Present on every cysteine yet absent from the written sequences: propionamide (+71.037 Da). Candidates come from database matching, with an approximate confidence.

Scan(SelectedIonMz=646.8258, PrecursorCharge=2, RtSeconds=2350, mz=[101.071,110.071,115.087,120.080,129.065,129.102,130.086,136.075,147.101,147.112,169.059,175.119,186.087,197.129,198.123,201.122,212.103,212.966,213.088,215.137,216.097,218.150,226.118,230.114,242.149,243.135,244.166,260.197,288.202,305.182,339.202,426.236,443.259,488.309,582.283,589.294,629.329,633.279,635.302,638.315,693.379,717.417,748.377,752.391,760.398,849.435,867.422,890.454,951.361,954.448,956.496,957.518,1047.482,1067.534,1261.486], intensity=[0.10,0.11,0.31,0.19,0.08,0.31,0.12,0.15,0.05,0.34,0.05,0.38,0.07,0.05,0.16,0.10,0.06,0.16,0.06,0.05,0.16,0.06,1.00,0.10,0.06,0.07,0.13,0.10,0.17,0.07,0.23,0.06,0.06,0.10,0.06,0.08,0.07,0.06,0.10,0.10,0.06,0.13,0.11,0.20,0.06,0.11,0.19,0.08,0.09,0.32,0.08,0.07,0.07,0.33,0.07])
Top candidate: PQLSDGLNYSAK
Conf.: 99%
Could also be: none found
Modifications: none
Formula: C56H89N15O20
Monoisotopic mass: 1291.6408 Da
Share of listed intensity explained: 53%
Protein match: Phosphoenolpyruvate carboxykinase, cytosolic [GTP] (PCK1, Q8HYZ4)
Taxon: Bos taurus
What each peak is: {"imm Q": 101.071, "y1-H2O": 129.102, "y1-NH3": 130.086, "imm Y": 136.075, "y1": 147.112, "a2": 198.123, "y2-NH3": 201.122, "y2": 218.150, "b2": 226.118, "internal QL": 242.149, "y3": 305.182, "b3": 339.202, "b4": 426.236, "y5": 582.283, "y11-H2O++": 589.294, "precursor-NH3++": 638.315, "y7": 752.391, "y8": 867.422, "y9": 954.448, "y10": 1067.534}

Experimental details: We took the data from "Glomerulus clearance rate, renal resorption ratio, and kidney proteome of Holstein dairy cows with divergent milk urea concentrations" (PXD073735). The sample material stems from Bos taurus. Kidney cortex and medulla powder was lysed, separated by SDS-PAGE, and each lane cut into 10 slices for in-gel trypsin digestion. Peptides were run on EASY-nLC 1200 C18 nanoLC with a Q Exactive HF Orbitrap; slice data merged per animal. Experimental condition: strain: German Holstein; material: kidney cortex and medulla; medium: total mixed ration, 15% crude protein. The sample was digested using trypsin. MS instrument: Q Exactive HF.